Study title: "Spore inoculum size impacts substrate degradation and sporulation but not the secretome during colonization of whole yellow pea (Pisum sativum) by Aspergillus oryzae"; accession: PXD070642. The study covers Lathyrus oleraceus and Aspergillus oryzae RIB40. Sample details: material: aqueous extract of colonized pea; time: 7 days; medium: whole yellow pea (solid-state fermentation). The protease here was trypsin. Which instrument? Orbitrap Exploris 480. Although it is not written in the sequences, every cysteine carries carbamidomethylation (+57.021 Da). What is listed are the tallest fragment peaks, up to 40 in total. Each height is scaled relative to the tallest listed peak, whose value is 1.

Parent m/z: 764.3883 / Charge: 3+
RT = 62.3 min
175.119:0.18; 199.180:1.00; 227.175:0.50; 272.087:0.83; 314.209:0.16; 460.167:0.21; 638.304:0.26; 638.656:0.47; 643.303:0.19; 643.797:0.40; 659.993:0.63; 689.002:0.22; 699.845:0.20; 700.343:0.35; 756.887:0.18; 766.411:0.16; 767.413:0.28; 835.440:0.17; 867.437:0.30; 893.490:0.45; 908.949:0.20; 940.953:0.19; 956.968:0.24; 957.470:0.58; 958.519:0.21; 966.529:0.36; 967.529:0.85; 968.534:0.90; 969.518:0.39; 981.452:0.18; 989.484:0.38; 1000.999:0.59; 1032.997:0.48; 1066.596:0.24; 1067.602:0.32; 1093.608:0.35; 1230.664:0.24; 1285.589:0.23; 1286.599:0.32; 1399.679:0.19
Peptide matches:
  IISPM[+15.9949]GM[+15.9949]EGLHSIGNSLAYLR (confidence 90%)
Chemical formula: C99H163N27O31S2; Cleavages seen: 9 of 20; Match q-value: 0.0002; Source protein: Dipeptidase (AO090023000428, Q2UHJ0); Species: Aspergillus oryzae; Neutral mass: 2290.143 Da; Order not fixed by the main ion series: G6-L10, G14-L20
Annotated peaks:
  175.119 y1
  199.180 a2
  227.175 b2
  314.209 b3
  643.303 b12^2
  659.993 y18^3
  689.002 y19^3
  699.845 b13^2
  756.887 y14-NH3^2
  835.440 y16-CH4SO^2
  867.437 y16^2
  893.490 y8
  940.953 y17^2
  989.484 y18^2
  1000.999 y19-CH4SO^2
  1032.997 y19^2
  1093.608 y10
  1230.664 y11
  1285.589 b12
  1286.599 b12 iso1